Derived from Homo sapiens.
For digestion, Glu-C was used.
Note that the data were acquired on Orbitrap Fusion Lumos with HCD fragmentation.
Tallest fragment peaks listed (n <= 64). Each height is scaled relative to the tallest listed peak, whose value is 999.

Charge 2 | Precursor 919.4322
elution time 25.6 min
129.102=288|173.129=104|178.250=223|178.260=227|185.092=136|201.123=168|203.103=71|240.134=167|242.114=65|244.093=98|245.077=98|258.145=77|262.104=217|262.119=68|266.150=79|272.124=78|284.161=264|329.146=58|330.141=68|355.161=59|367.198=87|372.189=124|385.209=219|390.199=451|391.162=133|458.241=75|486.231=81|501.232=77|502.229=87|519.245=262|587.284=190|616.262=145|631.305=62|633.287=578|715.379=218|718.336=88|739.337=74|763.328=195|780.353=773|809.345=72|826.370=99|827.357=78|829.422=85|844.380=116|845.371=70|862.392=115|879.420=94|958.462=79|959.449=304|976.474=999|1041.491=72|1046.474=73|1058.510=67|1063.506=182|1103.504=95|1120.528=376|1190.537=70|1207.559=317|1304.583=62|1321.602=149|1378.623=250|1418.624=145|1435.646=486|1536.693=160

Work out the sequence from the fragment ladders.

For precursor m/z 919.4322 and charge 2+: neutral mass 1836.850 Da.

Beginning at water plus a proton (19.018), read the y ions from the C-terminus:
y2 262.104: +243.086 = a gap that could be D + Q, or E + N, or G + W
y3 390.199: +128.095 = K
y4 519.245: +129.046 = E
y5 633.287: +114.042 = N
y6 780.353: +147.066 = F
y7 879.420: +99.067 = V
y8 976.474: +97.054 = P
y9 1063.506: +87.032 = S
y10 1120.528: +57.022 = G
y11 1207.559: +87.031 = S
y12 1321.602: +114.043 = N
y13 1378.623: +57.021 = G
y14 1435.646: +57.023 = G
y15 1536.693: +101.047 = T
Difference between MH+ and the last y ion: 301.16 = a gap of unknown composition

b-ion ladder, read starting at the N-terminus, from a single proton (1.007):
b2 201.123: +200.116 = a gap that could be L/I + S, or T + V
b? 631.305: +430.182 = a gap of unknown composition
b? 718.336: +87.031 = S
b? 862.392: +144.056 = a gap that could be G + S
b? 959.449: +97.057 = P
b? 1058.510: +99.061 = V

b 201.123 plus y 1536.693 differs from the neutral mass plus two protons by 101.05 = T

These steps get as far as <gap 200.116>TTGGNSGSPVFNEK<gap 243.086>, leaving the gaps open.

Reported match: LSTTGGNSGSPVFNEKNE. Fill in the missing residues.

200.116: LS, 200.116 by calculation
243.086: NE, 243.086 by calculation
Total: 1836.849 Da calculated, 1836.850 Da from the precursor.

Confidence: high
Ion assignments:
y2 262.10
y3 390.20
y4 519.25
y5 633.29
y6 780.35
y7 879.42
y8 976.47
y9 1063.51
y10 1120.53
y11 1207.56
y12 1321.60
y13 1378.62
y14 1435.65
y15 1536.69
b2 201.12
b7 631.31
b8 718.34
b10 862.39
b11 959.45
b12 1058.51
y2-18 244.09
y2-17 245.08
y3-18 372.19
y4-18 501.23
y5-17 616.26
y6-17 763.33
y8-18 958.46
y9-17 1046.47
y10-17 1103.50
y11-17 1190.54
y12-17 1304.58
y14-17 1418.62
b3-18 284.16
b4-18 385.21
b10-18 844.38
b10-17 845.37
b12-17 1041.49
a2 173.13
internal SP 185.09
internal TT 203.10
internal EK-18 240.13
internal GSP 242.11
internal EK 258.15
internal FN 262.12
internal SGSP 329.15
internal TGGN 330.14
internal FNE 391.16
internal PVFN 458.24
internal NEKN 486.23
internal PVFNE 587.28
internal PVFNEK 715.38